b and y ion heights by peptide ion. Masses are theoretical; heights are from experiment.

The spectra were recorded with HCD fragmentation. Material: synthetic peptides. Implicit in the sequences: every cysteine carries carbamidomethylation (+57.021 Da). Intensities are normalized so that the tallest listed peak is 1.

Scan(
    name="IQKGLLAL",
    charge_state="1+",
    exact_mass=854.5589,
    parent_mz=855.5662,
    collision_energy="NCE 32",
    mz=[742.482, 724.472, 653.434, 614.424, 540.350, 427.266, 370.245, 242.150],
    relInt=[0.16, 0.60, 0.70, 1.00, 0.85, 0.54, 0.20, 0.82],
    ion=["y7", "b7", "b6", "y6", "b5", "b4", "b3", "b2"]
)

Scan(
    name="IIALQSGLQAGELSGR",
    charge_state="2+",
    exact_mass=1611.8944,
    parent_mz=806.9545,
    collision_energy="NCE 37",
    mz=[1386.734, 1315.696, 1202.612, 1074.554, 987.522, 930.500, 817.416, 689.358, 683.409, 618.321, 561.299, 432.257, 411.297, 319.172, 298.213, 232.140, 227.175, 175.119],
    relInt=[0.24, 0.14, 0.37, 0.72, 0.37, 0.11, 0.25, 0.32, 0.01, 0.28, 0.04, 0.23, 0.05, 0.14, 0.85, 0.08, 1.00, 0.10],
    ion=["y14", "y13", "y12", "y11", "y10", "y9", "y8", "y7", "b7", "y6", "y5", "y4", "b4", "y3", "b3", "y2", "b2", "y1"]
)

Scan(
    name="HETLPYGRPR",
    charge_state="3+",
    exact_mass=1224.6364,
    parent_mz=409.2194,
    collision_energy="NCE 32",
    mz=[858.494, 745.410, 648.358, 544.796, 485.294, 481.241, 480.275, 429.751, 373.209, 368.156, 324.682, 272.172, 267.109, 243.151, 175.119],
    relInt=[0.01, 0.28, 0.06, 0.63, 0.07, 0.14, 0.40, 0.18, 1.00, 0.10, 0.02, 0.13, 0.31, 0.02, 0.09],
    ion=["y7", "y6", "y5", "y9++", "y4", "b4", "y8++", "y7++", "y6++", "b3", "y5++", "y2", "b2", "y4++", "y1"]
)

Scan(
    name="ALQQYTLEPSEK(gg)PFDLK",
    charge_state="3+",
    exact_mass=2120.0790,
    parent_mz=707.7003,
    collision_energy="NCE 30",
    mz=[1517.785, 1416.737, 1303.653, 1174.610, 1077.557, 990.525, 968.986, 947.483, 931.452, 904.957, 861.483, 840.928, 818.441, 800.404, 759.396, 708.872, 705.357, 652.330, 619.345, 604.309, 587.809, 539.282, 522.292, 441.246, 431.245, 375.224, 313.187, 260.197, 185.128, 147.113],
    relInt=[0.03, 0.04, 0.10, 0.75, 0.12, 0.07, 0.01, 0.02, 0.01, 0.02, 0.15, 0.05, 0.01, 0.05, 0.05, 0.03, 0.04, 0.04, 0.62, 0.04, 1.00, 0.04, 0.03, 0.05, 0.03, 0.06, 0.14, 0.36, 0.24, 0.11],
    ion=["y12", "y11", "y10", "y9", "y8", "y7", "y15++", "b8", "b15++", "y14++", "y6", "y13++", "b7", "b13++", "y12++", "y11++", "b6", "y10++", "y5", "b5", "y9++", "y8++", "y4", "b4", "y6++", "y3", "b3", "y2", "b2", "y1"]
)

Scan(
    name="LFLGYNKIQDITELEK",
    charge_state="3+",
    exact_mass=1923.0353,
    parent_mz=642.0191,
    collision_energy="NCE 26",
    mz=[1088.583, 975.499, 905.983, 847.441, 836.466, 832.449, 824.951, 775.907, 747.396, 665.864, 619.330, 608.843, 518.282, 389.239, 374.244, 276.155, 261.160, 147.113],
    relInt=[0.06, 0.08, 0.14, 0.06, 0.02, 1.00, 0.01, 0.60, 0.10, 0.06, 0.05, 0.02, 0.02, 0.02, 0.03, 0.02, 0.34, 0.02],
    ion=["y9", "y8", "y15++", "y7", "b7", "y14++", "b14++", "y13++", "y12++", "y11++", "y5", "y10++", "y4", "y3", "b3", "y2", "b2", "y1"]
)

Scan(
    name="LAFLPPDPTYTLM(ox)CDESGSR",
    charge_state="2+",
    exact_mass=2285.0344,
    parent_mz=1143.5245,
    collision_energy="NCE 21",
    mz=[1841.768, 1744.715, 1532.636, 1171.472, 1115.577, 1051.464, 977.930, 921.388, 754.413, 542.334, 445.281, 332.197],
    relInt=[0.15, 0.03, 0.05, 0.01, 0.02, 0.03, 0.09, 1.00, 0.03, 0.04, 0.13, 0.16],
    ion=["y16", "y15", "y13", "y10", "b10", "y18++", "y17++", "y16++", "b7", "b5", "b4", "b3"]
)

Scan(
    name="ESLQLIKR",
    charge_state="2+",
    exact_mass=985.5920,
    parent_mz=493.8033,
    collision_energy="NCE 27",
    mz=[857.557, 812.488, 770.525, 684.393, 657.441, 571.309, 529.382, 458.225, 429.282, 416.298, 385.766, 330.166, 329.224, 303.214, 217.082, 175.119],
    relInt=[0.07, 0.01, 0.36, 0.04, 0.91, 0.10, 1.00, 0.11, 0.56, 0.62, 0.56, 0.05, 0.16, 0.40, 0.21, 0.40],
    ion=["y7", "b7", "y6", "b6", "y5", "b5", "y4", "b4", "y7++", "y3", "y6++", "b3", "y5++", "y2", "b2", "y1"]
)

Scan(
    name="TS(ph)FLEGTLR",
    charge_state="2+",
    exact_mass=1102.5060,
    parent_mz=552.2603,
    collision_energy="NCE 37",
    mz=[835.467, 688.399, 575.315, 446.272, 389.251, 288.203, 269.053, 175.119],
    relInt=[0.11, 0.74, 1.00, 0.60, 0.05, 0.03, 0.03, 0.24],
    ion=["y7", "y6", "y5", "y4", "y3", "y2", "b2", "y1"]
)

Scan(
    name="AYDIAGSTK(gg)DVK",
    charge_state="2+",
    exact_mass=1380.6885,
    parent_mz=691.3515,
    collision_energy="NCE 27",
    mz=[1235.590, 1147.595, 1136.522, 1032.568, 919.484, 848.447, 791.426, 704.394, 655.833, 591.277, 574.301, 534.256, 516.788, 463.219, 460.246, 361.208, 350.135, 246.181, 235.108, 147.113],
    relInt=[0.02, 0.26, 0.04, 0.17, 1.00, 0.83, 0.12, 0.08, 0.04, 0.02, 0.09, 0.09, 0.04, 0.15, 0.04, 0.03, 0.80, 0.08, 0.15, 0.05],
    ion=["b11", "y10", "b10", "y9", "y8", "y7", "y6", "y5", "y11++", "b6", "y10++", "b5", "y9++", "b4", "y8++", "y3", "b3", "y2", "b2", "y1"]
)

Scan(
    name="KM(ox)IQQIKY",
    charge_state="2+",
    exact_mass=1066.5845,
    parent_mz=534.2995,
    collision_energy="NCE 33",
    mz=[939.497, 792.461, 758.423, 679.377, 645.339, 551.319, 517.280, 470.252, 423.260, 389.222, 323.173, 310.176, 276.138, 259.144, 182.081],
    relInt=[0.21, 0.25, 0.63, 0.12, 0.54, 0.12, 0.25, 0.21, 0.12, 0.17, 0.17, 1.00, 0.17, 0.08, 0.21],
    ion=["y7", "y6", "b6", "y5", "b5", "y4", "b4", "y7++", "y3", "b3", "b5++", "y2", "b2", "b4++", "y1"]
)

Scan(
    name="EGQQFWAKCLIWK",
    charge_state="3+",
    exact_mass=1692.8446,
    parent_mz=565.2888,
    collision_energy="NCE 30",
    mz=[1251.671, 1104.602, 918.523, 847.486, 782.908, 754.398, 719.391, 690.368, 626.339, 559.360, 552.805, 459.765, 446.276, 424.247, 360.199, 333.192, 187.071, 147.113],
    relInt=[0.04, 0.08, 0.37, 0.21, 0.15, 0.05, 0.44, 0.34, 1.00, 0.14, 0.91, 0.53, 0.21, 0.35, 0.03, 0.67, 0.04, 0.32],
    ion=["y9", "y8", "y7", "y6", "y12++", "y11++", "y5", "y10++", "y9++", "y4", "y8++", "y7++", "y3", "y6++", "y5++", "y2", "b2", "y1"]
)

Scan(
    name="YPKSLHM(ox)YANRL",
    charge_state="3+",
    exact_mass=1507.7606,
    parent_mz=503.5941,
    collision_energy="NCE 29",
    mz=[1120.557, 920.441, 783.382, 726.393, 689.340, 673.356, 636.346, 624.830, 560.782, 517.266, 476.250, 473.283, 460.724, 437.218, 402.246, 392.195, 363.700, 261.123, 132.102],
    relInt=[0.06, 0.06, 0.20, 0.13, 0.17, 1.00, 0.41, 0.69, 0.26, 0.04, 0.09, 0.22, 0.13, 0.14, 0.08, 0.16, 0.27, 0.13, 0.16],
    ion=["y9", "y7", "y6", "b6", "b11++", "y11++", "y5", "y10++", "y9++", "y8++", "b4", "y4", "y7++", "b7++", "y3", "y6++", "b6++", "b2", "y1"]
)

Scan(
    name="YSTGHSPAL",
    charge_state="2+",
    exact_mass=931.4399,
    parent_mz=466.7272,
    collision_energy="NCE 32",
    mz=[801.353, 769.384, 730.315, 682.352, 633.263, 581.304, 546.231, 524.283, 401.180, 387.224, 365.661, 317.135, 300.192, 273.619, 251.103, 203.139, 132.102],
    relInt=[0.55, 0.78, 0.12, 0.52, 0.56, 0.16, 0.25, 0.19, 0.06, 0.36, 0.03, 0.08, 0.58, 0.02, 0.53, 0.23, 1.00],
    ion=["b8", "y8", "b7", "y7", "b6", "y6", "b5", "y5", "b8++", "y4", "b7++", "b6++", "y3", "b5++", "b2", "y2", "y1"]
)

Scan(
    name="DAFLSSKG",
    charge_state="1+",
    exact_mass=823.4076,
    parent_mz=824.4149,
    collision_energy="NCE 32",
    mz=[709.388, 638.351, 534.256, 491.282, 447.224, 378.198, 334.140, 291.166, 204.134, 187.071],
    relInt=[0.06, 0.06, 0.08, 0.16, 0.20, 0.48, 1.00, 0.22, 0.25, 0.16],
    ion=["y7", "y6", "b5", "y5", "b4", "y4", "b3", "y3", "y2", "b2"]
)